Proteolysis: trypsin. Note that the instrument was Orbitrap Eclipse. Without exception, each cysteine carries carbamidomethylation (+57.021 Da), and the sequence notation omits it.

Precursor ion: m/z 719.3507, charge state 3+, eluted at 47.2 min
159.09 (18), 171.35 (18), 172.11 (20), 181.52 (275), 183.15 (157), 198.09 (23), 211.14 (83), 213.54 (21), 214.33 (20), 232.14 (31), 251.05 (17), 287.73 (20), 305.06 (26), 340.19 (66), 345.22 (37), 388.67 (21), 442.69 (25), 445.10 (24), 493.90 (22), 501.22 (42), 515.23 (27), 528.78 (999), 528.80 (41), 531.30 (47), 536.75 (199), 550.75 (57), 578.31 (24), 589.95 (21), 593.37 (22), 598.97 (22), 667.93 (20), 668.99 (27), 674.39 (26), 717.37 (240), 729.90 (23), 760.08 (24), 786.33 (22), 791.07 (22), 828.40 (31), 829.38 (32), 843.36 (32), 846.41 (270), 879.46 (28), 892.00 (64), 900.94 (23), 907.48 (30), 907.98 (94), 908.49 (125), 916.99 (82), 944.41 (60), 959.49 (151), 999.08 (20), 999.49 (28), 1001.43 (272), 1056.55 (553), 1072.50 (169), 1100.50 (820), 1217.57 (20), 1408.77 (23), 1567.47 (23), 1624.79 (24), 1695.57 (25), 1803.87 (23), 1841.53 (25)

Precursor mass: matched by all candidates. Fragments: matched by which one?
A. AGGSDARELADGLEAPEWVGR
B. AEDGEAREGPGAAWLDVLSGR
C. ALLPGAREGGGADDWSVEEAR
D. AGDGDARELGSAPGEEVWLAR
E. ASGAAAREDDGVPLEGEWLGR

Option E. For the b and y ions, the match counts are 5 for A, 1 for B, 0 for C, 6 for D and 16 for E.

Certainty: 0.99
Peaks accounted for: 159.09 is immonium W | 183.15 is int(PL-CO) | 198.09 is b_3-H2O | 211.14 is int(PL) | 232.14 is y_2 | 340.19 is int(PLE) | 345.22 is y_3 | 501.22 is b_11++ | 528.78 is y_9++ | 531.30 is y_4 | 550.75 is b_12++ | 578.31 is y_10++ | 717.37 is y_6 | 828.40 is y_7-H2O | 829.38 is b_9 | 846.41 is y_7 | 944.41 is b_10 | 959.49 is y_8 | 999.49 is y_19++ | 1001.43 is b_11 | 1056.55 is y_9 | 1072.50 is a_12 | 1100.50 is b_12